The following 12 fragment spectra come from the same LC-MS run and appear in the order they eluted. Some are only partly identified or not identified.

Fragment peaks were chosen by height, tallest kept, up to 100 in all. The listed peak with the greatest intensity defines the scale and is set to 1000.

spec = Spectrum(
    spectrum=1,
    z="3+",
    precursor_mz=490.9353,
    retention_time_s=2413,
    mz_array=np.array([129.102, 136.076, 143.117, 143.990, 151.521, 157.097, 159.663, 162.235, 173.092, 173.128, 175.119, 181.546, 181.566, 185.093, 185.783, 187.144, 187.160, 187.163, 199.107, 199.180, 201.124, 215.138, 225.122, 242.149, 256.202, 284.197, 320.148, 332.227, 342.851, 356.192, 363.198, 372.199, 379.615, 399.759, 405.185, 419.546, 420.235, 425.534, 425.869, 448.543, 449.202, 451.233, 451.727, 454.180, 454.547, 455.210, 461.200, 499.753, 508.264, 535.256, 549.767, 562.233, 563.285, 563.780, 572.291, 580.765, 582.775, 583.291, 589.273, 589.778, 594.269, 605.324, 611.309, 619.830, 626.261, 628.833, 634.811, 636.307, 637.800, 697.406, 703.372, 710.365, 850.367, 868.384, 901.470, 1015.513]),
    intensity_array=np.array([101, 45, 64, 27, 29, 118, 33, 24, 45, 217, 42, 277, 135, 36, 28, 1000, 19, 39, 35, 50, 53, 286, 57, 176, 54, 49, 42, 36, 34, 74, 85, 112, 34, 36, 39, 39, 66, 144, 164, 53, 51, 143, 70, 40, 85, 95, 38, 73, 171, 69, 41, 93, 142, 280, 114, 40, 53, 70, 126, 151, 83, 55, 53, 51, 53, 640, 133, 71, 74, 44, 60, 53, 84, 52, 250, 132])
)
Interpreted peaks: 332.227 is y_2; 703.372 is y_5; 901.470 is y_7; 1015.513 is y_8; 508.264 is y_8²⁺; 572.291 is y_9²⁺; 628.833 is y_10²⁺; 215.138 is b_2; 129.102 is y_1-H2O; 499.753 is y_8-NH3²⁺; 563.285 is y_9-H2O²⁺; 563.780 is y_9-NH3²⁺; 619.830 is y_10-H2O²⁺; 187.144 is a_2; 199.107 is PT internal; 242.149 is IQ internal; 356.192 is IQN internal
Suggested sequence: TIIQNPTDQQK(cam)K
Est. probability: 70%
Neutral mass: 1469.784 Da

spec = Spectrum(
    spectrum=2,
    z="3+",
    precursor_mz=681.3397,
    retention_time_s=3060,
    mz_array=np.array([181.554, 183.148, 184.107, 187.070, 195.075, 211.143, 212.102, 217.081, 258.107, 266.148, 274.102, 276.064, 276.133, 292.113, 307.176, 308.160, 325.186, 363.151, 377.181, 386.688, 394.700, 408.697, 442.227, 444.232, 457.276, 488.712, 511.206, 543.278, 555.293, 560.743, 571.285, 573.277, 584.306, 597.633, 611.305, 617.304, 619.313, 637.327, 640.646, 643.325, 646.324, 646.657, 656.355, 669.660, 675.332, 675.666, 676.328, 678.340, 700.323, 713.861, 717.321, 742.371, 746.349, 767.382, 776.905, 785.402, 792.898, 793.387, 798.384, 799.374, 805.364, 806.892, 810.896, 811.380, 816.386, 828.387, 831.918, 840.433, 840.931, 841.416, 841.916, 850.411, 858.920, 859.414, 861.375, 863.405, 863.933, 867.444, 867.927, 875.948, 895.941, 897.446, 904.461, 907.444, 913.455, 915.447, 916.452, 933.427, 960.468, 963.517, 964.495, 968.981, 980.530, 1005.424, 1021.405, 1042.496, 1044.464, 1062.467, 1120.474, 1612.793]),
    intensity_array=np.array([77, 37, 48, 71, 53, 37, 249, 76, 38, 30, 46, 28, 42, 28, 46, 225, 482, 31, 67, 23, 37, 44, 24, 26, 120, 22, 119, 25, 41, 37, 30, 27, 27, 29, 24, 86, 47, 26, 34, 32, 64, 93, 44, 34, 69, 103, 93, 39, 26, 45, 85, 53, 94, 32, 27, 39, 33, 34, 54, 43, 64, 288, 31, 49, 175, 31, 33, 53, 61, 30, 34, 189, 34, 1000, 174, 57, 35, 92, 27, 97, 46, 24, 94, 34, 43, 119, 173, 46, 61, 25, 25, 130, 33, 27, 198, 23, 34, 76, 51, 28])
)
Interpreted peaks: 292.113 is y_3; 363.151 is y_4; 676.328 is y_6; 805.364 is y_7; 933.427 is y_8; 1062.467 is y_9; 767.382 is y_13²⁺; 810.896 is y_14²⁺; 859.414 is y_15²⁺; 573.277 is y_15³⁺; 964.495 is y_17²⁺; 643.325 is y_17³⁺; 212.102 is b_2; 325.186 is b_3; 867.444 is b_8; 980.530 is b_9; 555.293 is b_10²⁺; 619.313 is b_11²⁺; 840.433 is b_14²⁺; 875.948 is b_15²⁺; 904.461 is b_16²⁺; 968.981 is b_17²⁺; 217.081 is y_2-H2O; 274.102 is y_3-H2O; 1044.464 is y_9-H2O; 850.411 is y_15-H2O²⁺; 907.444 is y_16-NH3²⁺; 195.075 is b_2-NH3; 307.176 is b_3-H2O; 308.160 is b_3-NH3; 963.517 is b_9-NH3; 831.918 is b_14-NH3²⁺; 895.941 is b_16-NH3²⁺; 960.468 is b_17-NH3²⁺; 184.107 is a_2; 675.332 is parent-H2O³⁺; 675.666 is parent-NH3³⁺; 183.148 is PL-CO internal; 187.070 is GE internal; 211.143 is PL internal; 258.107 is EQ internal; 442.227 is PSKE internal; 543.278 is PSKET internal; 571.285 is QEK(cam)Q internal; 840.931 is b_14²⁺ isotope
Suggested sequence: NPLPSKETIEQEK(cam)QAGES
Est. probability: 65%
Competing matches: NPLPSKETIEQE(cam)KQAGES [10%]
Neutral mass: 2040.997 Da

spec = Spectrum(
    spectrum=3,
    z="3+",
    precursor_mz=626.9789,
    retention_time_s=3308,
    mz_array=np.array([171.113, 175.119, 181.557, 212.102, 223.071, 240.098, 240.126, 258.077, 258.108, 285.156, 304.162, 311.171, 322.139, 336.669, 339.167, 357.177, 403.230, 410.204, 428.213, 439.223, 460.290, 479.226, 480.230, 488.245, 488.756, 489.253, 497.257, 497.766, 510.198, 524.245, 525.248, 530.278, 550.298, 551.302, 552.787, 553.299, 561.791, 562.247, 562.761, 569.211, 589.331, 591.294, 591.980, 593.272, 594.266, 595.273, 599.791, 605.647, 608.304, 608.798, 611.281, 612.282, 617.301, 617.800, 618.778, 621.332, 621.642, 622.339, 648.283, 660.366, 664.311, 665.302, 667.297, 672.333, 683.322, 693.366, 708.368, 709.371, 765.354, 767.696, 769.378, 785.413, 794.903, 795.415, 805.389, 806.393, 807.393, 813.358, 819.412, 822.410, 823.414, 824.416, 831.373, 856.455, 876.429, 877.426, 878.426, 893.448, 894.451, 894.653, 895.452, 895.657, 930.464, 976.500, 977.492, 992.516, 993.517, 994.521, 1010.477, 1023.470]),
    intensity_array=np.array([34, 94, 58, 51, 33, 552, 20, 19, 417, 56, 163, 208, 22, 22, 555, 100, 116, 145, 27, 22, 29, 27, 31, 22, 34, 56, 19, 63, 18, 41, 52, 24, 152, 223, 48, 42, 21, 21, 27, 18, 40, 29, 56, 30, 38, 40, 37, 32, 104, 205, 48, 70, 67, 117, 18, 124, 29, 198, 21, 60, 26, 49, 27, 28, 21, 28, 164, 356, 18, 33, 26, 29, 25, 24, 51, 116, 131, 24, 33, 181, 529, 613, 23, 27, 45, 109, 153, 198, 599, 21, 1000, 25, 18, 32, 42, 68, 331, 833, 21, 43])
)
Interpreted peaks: 175.119 is y_1; 460.290 is y_4; 589.331 is y_5; 660.366 is y_6; 807.393 is y_7; 1023.470 is y_9; 672.333 is b_5; 336.669 is b_5²⁺; 785.413 is b_6; 856.455 is b_7; 605.647 is parent-CH4SO³⁺
Suggested sequence: (cam)-KTQEQLASEM(ox)AELTAR
Est. probability: 15%
Competing matches: K(cam)TQEQLASEM(ox)AELTAR [5%]; KTQE(cam)QLASEM(ox)AELTAR [5%]
Neutral mass: 1877.915 Da

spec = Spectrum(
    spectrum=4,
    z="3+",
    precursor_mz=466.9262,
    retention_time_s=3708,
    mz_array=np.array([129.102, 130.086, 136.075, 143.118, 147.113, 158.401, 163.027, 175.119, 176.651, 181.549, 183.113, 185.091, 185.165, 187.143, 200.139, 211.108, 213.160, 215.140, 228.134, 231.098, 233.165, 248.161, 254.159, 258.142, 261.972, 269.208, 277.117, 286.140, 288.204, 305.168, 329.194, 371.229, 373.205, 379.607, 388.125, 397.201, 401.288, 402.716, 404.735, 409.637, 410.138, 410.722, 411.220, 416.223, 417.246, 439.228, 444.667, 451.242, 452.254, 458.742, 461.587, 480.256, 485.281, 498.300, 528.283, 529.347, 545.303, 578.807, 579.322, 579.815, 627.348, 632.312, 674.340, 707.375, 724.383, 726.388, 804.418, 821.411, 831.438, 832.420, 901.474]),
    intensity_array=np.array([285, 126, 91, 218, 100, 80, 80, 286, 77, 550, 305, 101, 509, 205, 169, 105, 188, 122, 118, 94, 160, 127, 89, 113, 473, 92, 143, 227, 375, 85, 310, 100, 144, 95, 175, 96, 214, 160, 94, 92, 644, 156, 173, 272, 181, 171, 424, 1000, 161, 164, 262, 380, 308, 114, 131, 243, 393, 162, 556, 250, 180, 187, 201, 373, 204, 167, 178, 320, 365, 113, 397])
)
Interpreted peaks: 147.113 is y_1; 707.375 is y_5; 804.418 is y_6; 402.716 is y_6²⁺; 901.474 is y_7; 451.242 is y_7²⁺; 213.160 is b_2; 498.300 is b_5; 129.102 is y_1-H2O; 130.086 is y_1-NH3; 185.165 is a_2; 286.140 is LDG internal; 136.075 is immonium Y
Suggested sequence: VLDGIPPPYDK(cam)K
Est. probability: 25%
Competing matches: VLDGIPPPYD(cam)KK [15%]
Neutral mass: 1397.757 Da

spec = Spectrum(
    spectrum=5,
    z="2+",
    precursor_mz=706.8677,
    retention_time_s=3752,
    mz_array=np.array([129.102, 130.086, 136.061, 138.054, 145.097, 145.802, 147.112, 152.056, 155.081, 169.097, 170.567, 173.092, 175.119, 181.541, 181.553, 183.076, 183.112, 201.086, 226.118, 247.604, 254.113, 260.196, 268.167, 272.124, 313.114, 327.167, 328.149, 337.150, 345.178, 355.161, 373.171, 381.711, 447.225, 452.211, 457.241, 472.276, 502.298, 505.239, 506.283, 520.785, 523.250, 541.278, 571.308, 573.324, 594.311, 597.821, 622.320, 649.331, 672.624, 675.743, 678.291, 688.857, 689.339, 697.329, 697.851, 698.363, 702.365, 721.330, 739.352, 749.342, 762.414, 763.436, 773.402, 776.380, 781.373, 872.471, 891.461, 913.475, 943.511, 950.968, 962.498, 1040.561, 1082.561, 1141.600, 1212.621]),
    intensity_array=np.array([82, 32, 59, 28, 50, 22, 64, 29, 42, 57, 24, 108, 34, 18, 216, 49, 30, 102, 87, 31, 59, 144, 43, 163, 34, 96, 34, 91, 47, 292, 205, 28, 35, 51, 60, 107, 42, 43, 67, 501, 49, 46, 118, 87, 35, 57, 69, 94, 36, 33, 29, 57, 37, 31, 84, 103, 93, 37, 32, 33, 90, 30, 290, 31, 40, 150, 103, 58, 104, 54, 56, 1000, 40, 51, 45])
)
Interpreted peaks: 147.112 is y_1; 260.196 is y_2; 472.276 is y_4; 573.324 is y_5; 702.365 is y_6; 773.402 is y_7; 872.471 is y_8; 943.511 is y_9; 1040.561 is y_10; 520.785 is y_10²⁺; 1141.600 is y_11; 571.308 is y_11²⁺; 201.086 is b_2; 272.124 is b_3; 373.171 is b_4; 129.102 is y_1-H2O; 130.086 is y_1-NH3; 597.821 is y_12-H2O²⁺; 183.076 is b_2-H2O; 254.113 is b_3-H2O; 355.161 is b_4-H2O; 452.211 is b_5-H2O; 523.250 is b_6-H2O; 622.320 is b_7-H2O; 173.092 is a_2; 345.178 is a_4; 169.097 is PA internal; 268.167 is PAV internal; 328.149 is ETP internal
Suggested sequence: EAATPAVAETPDIK
Est. probability: 99%
Precursor mass error: +1.0 ppm; Backbone bonds with an ion: 11 of 13; From protein: Small ribosomal subunit protein uS7 (Rps5, P97461); Location: 5-18; Neutral mass: 1411.721 Da; Specificity: one end was not made by the enzyme

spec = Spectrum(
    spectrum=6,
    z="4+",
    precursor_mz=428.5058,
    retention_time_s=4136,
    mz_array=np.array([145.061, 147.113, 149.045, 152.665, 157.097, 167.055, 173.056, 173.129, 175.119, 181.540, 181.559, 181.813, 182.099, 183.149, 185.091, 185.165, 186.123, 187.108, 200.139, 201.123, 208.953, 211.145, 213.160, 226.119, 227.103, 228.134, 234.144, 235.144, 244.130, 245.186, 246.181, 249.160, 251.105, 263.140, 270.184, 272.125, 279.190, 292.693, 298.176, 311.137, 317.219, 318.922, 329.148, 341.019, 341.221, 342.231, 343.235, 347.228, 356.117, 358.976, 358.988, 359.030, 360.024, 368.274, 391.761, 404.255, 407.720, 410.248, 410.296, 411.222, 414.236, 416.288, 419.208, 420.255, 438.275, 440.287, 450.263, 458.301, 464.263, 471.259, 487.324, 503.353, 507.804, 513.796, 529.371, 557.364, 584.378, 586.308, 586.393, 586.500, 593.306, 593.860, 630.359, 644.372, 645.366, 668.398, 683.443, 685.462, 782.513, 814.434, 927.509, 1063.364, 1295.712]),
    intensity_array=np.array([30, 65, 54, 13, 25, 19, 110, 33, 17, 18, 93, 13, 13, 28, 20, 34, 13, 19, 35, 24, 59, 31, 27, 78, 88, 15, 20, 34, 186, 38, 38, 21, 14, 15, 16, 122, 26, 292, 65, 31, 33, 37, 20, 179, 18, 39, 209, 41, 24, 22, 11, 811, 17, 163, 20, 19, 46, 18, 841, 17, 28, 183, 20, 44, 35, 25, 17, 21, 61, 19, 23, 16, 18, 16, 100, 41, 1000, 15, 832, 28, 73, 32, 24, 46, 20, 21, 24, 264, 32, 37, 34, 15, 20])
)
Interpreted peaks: 147.113 is y_1; 234.144 is y_2; 347.228 is y_3; 557.364 is y_5; 279.190 is y_5²⁺; 186.123 is b_1; 814.434 is b_6; 407.720 is b_6²⁺; 927.509 is b_7; 464.263 is b_7²⁺; 513.796 is b_8²⁺; 270.184 is y_5-H2O²⁺; 668.398 is y_6-NH3; 440.287 is y_8-H2O²⁺
Suggested sequence: (cam)-KKELEEIVQPIISK
Est. probability: 15%
Competing matches: K(cam)KELEEIVQPIISK [15%]
Neutral mass: 1709.994 Da

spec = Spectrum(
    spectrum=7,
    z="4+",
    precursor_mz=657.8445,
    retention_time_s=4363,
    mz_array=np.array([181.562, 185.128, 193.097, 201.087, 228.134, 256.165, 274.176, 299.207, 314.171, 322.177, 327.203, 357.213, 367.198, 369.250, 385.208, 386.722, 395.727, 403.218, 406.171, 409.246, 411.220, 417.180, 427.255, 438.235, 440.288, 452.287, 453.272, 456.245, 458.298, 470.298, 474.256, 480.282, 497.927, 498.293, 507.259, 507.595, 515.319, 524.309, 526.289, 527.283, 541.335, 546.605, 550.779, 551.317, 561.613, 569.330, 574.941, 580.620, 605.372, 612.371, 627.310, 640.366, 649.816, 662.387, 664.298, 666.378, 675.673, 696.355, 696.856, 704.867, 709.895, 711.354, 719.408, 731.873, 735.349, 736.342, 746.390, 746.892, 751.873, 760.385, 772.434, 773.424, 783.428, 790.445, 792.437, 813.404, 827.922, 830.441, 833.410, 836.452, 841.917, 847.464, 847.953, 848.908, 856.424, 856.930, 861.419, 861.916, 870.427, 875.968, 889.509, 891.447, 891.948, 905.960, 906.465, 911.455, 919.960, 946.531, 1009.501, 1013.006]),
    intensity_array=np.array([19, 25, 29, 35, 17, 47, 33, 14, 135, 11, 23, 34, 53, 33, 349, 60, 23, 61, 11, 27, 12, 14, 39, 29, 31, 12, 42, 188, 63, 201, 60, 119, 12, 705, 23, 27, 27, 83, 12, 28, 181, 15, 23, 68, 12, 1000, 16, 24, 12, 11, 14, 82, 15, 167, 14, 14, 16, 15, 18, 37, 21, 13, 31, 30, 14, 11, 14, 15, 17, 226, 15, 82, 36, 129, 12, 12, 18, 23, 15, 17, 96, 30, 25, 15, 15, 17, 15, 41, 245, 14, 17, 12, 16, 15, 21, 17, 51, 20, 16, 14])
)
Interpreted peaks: 458.298 is y_4; 605.372 is y_5; 662.387 is y_6; 790.445 is y_7; 395.727 is y_7²⁺; 889.509 is y_8; 946.531 is y_9; 228.134 is b_3; 327.203 is b_4; 627.310 is b_7; 696.355 is b_14²⁺; 760.385 is b_15²⁺; 507.259 is b_15³⁺; 841.917 is b_16²⁺; 561.613 is b_16³⁺; 870.427 is b_17²⁺; 580.620 is b_17³⁺; 919.960 is b_18²⁺; 440.288 is y_4-H2O; 772.434 is y_7-H2O; 773.424 is y_7-NH3; 386.722 is y_7-H2O²⁺; 751.873 is b_15-NH3²⁺; 833.410 is b_16-NH3²⁺; 861.419 is b_17-H2O²⁺; 861.916 is b_17-NH3²⁺; 911.455 is b_18-NH3²⁺; 299.207 is a_4; 406.171 is GGQY internal; 507.595 is b_15³⁺ isotope; 696.856 is b_14²⁺ isotope
Suggested sequence: VGAVNADK(cam)HQSLGGQYGVQGFPTIK
Est. probability: 15%
Competing matches: VGAVNADKH(cam)QSLGGQYGVQGFPTIK [15%]
Neutral mass: 2627.349 Da

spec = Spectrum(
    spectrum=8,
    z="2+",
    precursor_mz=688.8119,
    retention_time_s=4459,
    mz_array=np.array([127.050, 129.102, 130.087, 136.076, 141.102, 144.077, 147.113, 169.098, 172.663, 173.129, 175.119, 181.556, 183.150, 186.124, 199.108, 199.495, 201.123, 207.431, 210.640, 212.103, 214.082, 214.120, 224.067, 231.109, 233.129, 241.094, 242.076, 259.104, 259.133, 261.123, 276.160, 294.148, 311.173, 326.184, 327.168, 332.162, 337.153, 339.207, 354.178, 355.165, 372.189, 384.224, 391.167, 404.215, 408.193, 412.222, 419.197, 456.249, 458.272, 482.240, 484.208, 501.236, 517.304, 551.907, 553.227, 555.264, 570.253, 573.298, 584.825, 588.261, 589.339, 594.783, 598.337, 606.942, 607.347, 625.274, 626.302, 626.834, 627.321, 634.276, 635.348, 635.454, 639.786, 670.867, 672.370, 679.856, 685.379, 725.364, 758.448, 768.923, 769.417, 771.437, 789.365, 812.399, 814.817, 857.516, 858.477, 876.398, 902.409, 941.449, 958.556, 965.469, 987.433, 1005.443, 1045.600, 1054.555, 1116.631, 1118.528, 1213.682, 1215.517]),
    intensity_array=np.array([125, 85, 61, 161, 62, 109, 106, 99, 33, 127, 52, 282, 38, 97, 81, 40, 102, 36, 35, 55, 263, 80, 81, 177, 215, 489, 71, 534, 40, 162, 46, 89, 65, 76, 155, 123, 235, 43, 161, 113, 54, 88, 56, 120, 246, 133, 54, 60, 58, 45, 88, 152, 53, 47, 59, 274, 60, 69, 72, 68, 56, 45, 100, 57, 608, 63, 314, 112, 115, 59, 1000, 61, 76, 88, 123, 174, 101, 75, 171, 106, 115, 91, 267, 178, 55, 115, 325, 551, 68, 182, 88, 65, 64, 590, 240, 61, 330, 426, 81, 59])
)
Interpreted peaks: 147.113 is y_1; 294.148 is y_2; 408.193 is y_3; 555.264 is y_4; 626.302 is y_5; 789.365 is y_6; 876.398 is y_7; 1005.443 is y_8; 1118.528 is y_9; 259.104 is b_2; 372.189 is b_3; 501.236 is b_4; 588.261 is b_5; 129.102 is y_1-H2O; 130.087 is y_1-NH3; 391.167 is y_3-NH3; 725.364 is y_6-CH4SO; 812.399 is y_7-CH4SO; 941.449 is y_8-CH4SO; 987.433 is y_8-H2O; 241.094 is b_2-H2O; 242.076 is b_2-NH3; 354.178 is b_3-H2O; 355.165 is b_3-NH3; 484.208 is b_4-NH3; 570.253 is b_5-H2O; 144.077 is a_1; 231.109 is a_2; 136.076 is immonium Y
Suggested sequence: (cam)-NSLESYAFNM(ox)K
Est. probability: 70%
Neutral mass: 1375.609 Da

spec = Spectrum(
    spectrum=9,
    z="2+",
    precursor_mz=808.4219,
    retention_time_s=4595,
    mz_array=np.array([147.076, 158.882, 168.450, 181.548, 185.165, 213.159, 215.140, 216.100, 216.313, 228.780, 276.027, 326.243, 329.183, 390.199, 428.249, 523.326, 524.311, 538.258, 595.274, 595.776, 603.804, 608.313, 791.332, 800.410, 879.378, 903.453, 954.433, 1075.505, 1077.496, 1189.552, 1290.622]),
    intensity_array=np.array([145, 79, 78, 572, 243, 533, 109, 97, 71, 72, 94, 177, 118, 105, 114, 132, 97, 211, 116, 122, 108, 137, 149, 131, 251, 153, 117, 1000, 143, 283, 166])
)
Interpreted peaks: 390.199 is y_3; 879.378 is y_7; 1075.505 is y_9; 538.258 is y_9²⁺; 1189.552 is y_10; 595.274 is y_10²⁺; 213.159 is b_2; 326.243 is b_3; 523.326 is b_5-H2O; 524.311 is b_5-NH3; 185.165 is a_2; 215.140 is LT internal; 216.100 is TN internal; 329.183 is LTN internal; 428.249 is VLTN internal; 595.776 is y_10²⁺ isotope
Suggested sequence: IVLTNPVC(cam)TEVGE(cam)K
Est. probability: 35%
Neutral mass: 1614.829 Da

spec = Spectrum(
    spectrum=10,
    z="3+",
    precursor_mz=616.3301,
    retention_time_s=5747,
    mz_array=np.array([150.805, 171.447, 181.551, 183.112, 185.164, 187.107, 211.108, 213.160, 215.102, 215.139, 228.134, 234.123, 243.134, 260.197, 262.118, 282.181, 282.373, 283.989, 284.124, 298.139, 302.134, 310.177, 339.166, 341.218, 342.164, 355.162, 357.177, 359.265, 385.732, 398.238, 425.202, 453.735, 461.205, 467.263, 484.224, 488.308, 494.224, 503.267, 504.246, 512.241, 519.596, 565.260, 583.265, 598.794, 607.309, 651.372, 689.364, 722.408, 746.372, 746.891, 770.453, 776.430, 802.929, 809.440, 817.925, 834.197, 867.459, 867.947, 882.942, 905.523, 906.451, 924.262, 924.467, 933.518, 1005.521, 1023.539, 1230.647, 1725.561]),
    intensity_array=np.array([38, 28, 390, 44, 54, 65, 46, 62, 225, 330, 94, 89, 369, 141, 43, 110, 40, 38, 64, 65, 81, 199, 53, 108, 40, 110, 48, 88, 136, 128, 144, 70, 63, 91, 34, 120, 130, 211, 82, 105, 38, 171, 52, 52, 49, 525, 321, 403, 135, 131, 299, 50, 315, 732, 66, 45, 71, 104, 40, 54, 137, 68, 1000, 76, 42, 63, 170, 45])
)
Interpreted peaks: 398.238 is y_3; 770.453 is y_6; 385.732 is y_6²⁺; 933.518 is y_7; 467.263 is y_7²⁺; 1230.647 is y_10; 689.364 is y_11²⁺; 746.372 is y_12²⁺; 802.929 is y_13²⁺; 867.459 is y_14²⁺; 243.134 is b_2; 187.107 is y_1-NH3; 607.309 is y_10-NH3²⁺; 215.139 is a_2; 298.139 is PAE internal; 339.166 is EIN-H2O internal; 357.177 is EIN internal; 461.205 is PAEY internal; 504.246 is EINF internal
Suggested sequence: IEINFPAEYPFKPPK(cam)
Est. probability: 60%
Competing matches: IEINFPAEYPFK(cam)PPK [15%]
Neutral mass: 1845.968 Da

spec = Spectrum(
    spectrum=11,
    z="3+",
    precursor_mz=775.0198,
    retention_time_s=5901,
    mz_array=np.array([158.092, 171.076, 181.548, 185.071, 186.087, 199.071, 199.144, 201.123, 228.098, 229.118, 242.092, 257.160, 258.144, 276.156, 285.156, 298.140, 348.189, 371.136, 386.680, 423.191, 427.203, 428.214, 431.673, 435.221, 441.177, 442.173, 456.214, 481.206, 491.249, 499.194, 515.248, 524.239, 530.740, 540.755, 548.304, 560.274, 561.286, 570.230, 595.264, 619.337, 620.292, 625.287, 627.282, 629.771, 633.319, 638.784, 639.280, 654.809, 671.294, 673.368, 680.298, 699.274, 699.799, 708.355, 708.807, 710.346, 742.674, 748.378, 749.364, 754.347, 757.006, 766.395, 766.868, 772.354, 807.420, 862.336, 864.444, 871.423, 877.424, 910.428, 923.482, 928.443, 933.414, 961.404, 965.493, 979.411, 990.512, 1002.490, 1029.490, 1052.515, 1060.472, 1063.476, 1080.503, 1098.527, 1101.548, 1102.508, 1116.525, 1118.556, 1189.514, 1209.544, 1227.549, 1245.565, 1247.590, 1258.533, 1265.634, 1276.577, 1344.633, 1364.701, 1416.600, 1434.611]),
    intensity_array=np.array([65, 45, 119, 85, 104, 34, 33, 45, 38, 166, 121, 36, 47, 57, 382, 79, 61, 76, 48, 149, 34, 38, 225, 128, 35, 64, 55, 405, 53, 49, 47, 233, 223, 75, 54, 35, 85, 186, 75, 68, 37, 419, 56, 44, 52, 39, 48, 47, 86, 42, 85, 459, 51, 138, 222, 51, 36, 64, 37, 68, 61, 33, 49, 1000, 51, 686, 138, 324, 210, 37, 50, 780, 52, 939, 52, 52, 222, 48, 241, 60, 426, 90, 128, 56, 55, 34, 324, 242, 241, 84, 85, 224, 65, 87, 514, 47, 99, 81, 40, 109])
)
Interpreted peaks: 276.156 is y_2; 423.191 is y_3; 524.239 is y_4; 625.287 is y_5; 772.354 is y_6; 386.680 is y_6²⁺; 871.423 is y_7; 928.443 is y_8; 1029.490 is y_9; 515.248 is y_9²⁺; 1116.525 is y_10; 1245.565 is y_11; 1344.633 is y_12; 979.411 is b_9; 258.144 is y_2-H2O; 561.286 is y_5-CH4SO; 708.355 is y_6-CH4SO; 754.347 is y_6-H2O; 807.420 is y_7-CH4SO; 864.444 is y_8-CH4SO; 910.428 is y_8-H2O; 456.214 is y_8-NH3²⁺; 965.493 is y_9-CH4SO; 1227.549 is y_11-H2O; 242.092 is b_2-H2O; 371.136 is b_3-H2O; 442.173 is b_4-H2O; 499.194 is b_5-H2O; 570.230 is b_6-H2O; 699.274 is b_7-H2O; 862.336 is b_8-H2O; 961.404 is b_9-H2O; 1060.472 is b_10-H2O; 1189.514 is b_11-H2O; 1434.611 is b_14-H2O; 199.144 is VV internal; 201.123 is VE-CO internal; 229.118 is VE internal; 348.189 is VFT internal; 491.249 is EYVV internal
Suggested sequence: W(ox)GEAGAEYVVESTGVFTTM(ox)EK
Est. probability: 65%
Competing matches: GW(ox)EAGAEYVVESTGVFTTM(ox)EK [5%]
Neutral mass: 2322.038 Da

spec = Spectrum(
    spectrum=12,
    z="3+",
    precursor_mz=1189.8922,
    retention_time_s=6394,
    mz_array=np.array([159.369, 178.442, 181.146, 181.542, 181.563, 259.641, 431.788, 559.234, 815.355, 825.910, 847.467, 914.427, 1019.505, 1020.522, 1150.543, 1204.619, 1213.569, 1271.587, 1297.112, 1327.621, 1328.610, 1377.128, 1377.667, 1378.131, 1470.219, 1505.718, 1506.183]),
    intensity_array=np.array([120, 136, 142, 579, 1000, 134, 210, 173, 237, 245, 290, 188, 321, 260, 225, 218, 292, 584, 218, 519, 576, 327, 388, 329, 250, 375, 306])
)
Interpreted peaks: 847.467 is y_7; 1019.505 is y_9; 1204.619 is y_10; 1213.569 is y_22²⁺; 1327.621 is y_24²⁺; 559.234 is b_6; 815.355 is b_9; 914.427 is b_10
Suggested sequence: AEGSDVANAVLDGADC(cam)IM(ox)LSGETAK(cam)GDYPLEAVR
Est. probability: 30%
Neutral mass: 3566.655 Da

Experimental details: In terms of species, the sample is from Mus musculus. Sample conditions: strain: immortalized bone-marrow-derived macrophages (iBMDM); material: cells; genotype: wild type; treatment: Pam3CSK4 priming then transfected Kdo2-lipid A (double stimulation); time: 6 h priming then 24 h transfection. Enzymatic digestion was performed using trypsin. Mass spectrometer: LTQ Orbitrap Elite. Fragmentation method: HCD.